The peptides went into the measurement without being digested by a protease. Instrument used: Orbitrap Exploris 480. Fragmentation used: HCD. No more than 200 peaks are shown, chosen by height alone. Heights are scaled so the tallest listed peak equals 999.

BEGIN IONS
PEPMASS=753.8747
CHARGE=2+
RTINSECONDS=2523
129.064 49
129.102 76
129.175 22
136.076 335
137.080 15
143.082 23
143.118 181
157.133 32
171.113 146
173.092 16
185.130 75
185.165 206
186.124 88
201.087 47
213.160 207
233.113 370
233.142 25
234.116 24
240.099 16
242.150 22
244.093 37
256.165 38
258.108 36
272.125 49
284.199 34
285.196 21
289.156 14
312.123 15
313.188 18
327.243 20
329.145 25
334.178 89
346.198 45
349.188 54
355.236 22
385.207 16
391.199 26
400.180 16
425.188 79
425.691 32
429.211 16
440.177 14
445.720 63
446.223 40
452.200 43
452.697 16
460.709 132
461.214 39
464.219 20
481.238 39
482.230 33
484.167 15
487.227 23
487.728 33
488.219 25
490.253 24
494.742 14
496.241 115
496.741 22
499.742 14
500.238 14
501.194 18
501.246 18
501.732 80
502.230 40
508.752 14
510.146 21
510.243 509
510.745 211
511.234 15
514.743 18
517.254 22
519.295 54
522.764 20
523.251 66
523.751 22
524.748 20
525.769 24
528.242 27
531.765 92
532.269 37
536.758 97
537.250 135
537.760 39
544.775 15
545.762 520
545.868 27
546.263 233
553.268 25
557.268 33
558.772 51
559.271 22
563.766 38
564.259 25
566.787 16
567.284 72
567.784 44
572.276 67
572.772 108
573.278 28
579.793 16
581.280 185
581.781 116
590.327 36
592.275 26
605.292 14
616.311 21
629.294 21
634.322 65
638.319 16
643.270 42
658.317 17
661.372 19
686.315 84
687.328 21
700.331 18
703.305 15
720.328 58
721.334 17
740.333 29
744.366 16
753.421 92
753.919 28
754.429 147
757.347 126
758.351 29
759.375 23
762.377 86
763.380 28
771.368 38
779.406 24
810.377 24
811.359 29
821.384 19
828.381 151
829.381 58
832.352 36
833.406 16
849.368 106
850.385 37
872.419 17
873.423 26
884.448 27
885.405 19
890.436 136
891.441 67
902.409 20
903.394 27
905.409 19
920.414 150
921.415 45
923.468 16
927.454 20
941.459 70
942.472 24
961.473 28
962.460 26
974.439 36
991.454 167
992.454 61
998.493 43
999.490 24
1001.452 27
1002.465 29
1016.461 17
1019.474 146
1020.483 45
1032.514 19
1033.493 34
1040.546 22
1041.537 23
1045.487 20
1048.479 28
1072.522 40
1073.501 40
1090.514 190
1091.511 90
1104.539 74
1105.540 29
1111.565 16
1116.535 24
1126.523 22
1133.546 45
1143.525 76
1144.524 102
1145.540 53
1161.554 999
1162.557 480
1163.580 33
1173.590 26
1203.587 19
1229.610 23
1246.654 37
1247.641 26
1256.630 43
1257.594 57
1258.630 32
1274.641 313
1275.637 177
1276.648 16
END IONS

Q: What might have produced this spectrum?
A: GLYGKDQQEAALVD
Match probability: 99%

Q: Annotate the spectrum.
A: 233.113 is y(2) | 346.198 is y(3) | 873.423 is y(8) | 558.772 is y(10)^2+ | 1173.590 is y(11) | 171.113 is b(2) | 334.178 is b(3) | 391.199 is b(4) | 519.295 is b(5) | 634.322 is b(6) | 762.377 is b(7) | 890.436 is b(8) | 445.720 is b(8)^2+ | 1019.474 is b(9) | 510.243 is b(9)^2+ | 1090.514 is b(10) | 545.762 is b(10)^2+ | 1161.554 is b(11) | 581.280 is b(11)^2+ | 1274.641 is b(12) | 616.311 is b(6)-H2O | 744.366 is b(7)-H2O | 872.419 is b(8)-H2O | 1002.465 is b(9)-NH3 | 501.246 is b(9)-H2O^2+ | 501.732 is b(9)-NH3^2+ | 1072.522 is b(10)-H2O | 1073.501 is b(10)-NH3 | 536.758 is b(10)-H2O^2+ | 537.250 is b(10)-NH3^2+ | 1144.524 is b(11)-NH3 | 572.276 is b(11)-H2O^2+ | 572.772 is b(11)-NH3^2+ | 1256.630 is b(12)-H2O | 1257.594 is b(12)-NH3 | 143.118 is a(2) | 143.082 is int(AA) | 157.133 is int(AL-CO) | 173.092 is int(EA-CO) | 185.130 is int(AL) | 185.165 is int(LV-CO) | 186.124 is int(GK) | 201.087 is int(EA) | 213.160 is int(LV) | 240.099 is int(QE-H2O) | 244.093 is int(DQ) | 256.165 is int(AAL) | 258.108 is int(QE) | 272.125 is int(EAA) | 284.199 is int(ALV) | 329.145 is int(QEA) | 349.188 is int(YGK) | 355.236 is int(AALV) | 385.207 is int(EAAL) | 400.180 is int(QEAA) | 429.211 is int(GKDQ) | 501.194 is int(DQQE) | 136.076 is imm. Y | 137.080 is imm. Y isotope | 234.116 is y(2) isotope | 446.223 is b(8)^2+ isotope | 502.230 is b(9)-NH3^2+ isotope | 510.745 is b(9)^2+ isotope | 546.263 is b(10)^2+ isotope | 559.271 is y(10)^2+ isotope | 573.278 is b(11)-NH3^2+ isotope | 581.781 is b(11)^2+ isotope | 763.380 is b(7) isotope | 891.441 is b(8) isotope | 1020.483 is b(9) isotope | 1091.511 is b(10) isotope | 1162.557 is b(11) isotope | 1275.637 is b(12) isotope | 1276.648 is b(12) 2nd isotope

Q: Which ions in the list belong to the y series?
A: y2, y3, y8, y10 and y11.

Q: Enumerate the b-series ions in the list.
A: b2, b3, b4, b5, b6, b7, b8, b9, b10, b11 and b12.